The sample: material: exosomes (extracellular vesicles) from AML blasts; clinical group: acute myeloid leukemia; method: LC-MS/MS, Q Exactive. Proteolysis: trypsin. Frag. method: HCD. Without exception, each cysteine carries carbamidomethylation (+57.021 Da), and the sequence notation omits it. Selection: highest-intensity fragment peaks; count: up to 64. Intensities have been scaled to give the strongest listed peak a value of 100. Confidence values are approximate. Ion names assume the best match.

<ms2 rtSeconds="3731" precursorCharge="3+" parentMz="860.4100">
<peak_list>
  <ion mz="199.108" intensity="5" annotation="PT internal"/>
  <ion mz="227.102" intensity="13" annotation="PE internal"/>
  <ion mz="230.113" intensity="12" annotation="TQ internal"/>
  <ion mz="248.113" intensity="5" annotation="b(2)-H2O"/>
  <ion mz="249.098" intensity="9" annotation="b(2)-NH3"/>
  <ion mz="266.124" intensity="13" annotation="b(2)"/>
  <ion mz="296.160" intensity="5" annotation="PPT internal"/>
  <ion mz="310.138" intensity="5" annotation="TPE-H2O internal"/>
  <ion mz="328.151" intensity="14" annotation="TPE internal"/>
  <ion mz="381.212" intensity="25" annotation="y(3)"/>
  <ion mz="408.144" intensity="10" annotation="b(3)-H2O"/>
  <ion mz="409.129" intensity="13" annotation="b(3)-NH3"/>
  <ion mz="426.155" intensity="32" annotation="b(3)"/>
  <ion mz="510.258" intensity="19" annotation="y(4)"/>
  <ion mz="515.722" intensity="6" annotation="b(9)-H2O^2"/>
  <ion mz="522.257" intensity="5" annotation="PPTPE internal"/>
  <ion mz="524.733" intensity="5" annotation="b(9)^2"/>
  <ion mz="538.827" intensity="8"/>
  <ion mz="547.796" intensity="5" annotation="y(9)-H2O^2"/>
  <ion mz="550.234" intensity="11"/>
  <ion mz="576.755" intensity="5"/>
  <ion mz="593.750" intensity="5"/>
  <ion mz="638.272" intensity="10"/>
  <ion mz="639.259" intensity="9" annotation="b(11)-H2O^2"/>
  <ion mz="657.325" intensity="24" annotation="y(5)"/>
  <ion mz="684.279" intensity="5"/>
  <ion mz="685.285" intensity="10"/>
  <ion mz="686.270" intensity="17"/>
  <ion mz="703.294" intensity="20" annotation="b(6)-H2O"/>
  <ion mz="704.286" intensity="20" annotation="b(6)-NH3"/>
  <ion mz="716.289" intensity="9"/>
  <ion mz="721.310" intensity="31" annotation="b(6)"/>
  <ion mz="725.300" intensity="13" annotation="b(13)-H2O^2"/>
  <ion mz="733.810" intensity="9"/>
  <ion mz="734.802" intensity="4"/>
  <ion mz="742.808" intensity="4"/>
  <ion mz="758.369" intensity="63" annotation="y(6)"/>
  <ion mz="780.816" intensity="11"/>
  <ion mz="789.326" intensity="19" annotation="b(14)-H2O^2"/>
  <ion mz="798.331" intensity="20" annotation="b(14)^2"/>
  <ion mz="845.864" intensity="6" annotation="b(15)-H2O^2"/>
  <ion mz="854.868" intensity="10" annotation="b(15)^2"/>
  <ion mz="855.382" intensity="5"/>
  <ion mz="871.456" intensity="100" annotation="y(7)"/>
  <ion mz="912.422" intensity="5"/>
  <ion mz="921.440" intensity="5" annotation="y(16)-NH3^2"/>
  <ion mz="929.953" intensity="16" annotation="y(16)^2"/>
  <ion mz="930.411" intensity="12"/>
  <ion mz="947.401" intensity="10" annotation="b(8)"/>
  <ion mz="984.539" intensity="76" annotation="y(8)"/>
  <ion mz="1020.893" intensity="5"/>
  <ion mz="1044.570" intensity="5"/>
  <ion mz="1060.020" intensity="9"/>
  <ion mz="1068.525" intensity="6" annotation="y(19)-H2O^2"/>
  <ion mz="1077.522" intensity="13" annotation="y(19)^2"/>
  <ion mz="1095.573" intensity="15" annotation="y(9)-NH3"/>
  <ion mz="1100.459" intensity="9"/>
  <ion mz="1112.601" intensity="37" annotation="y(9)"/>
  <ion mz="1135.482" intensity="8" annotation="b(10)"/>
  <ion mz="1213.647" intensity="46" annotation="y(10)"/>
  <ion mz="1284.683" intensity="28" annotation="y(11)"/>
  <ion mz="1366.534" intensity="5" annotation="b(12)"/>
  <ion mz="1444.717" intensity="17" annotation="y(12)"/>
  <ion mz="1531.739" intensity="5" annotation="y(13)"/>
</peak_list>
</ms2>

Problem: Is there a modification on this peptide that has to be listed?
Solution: Modifications to report: none.

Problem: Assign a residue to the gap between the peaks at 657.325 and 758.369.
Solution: The interval measures 101.044 and matches threonine (T), residue mass 101.048.

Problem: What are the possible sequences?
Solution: QHCPPTPETSCATQIITFESFK
ID confidence: high, 99%

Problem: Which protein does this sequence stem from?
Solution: Granulocyte-macrophage colony-stimulating factor (CSF2, P04141), residues 103 to 124.

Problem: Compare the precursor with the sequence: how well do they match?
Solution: Compared with the calculated m/z (860.4017), the error amounts to +9.7 ppm.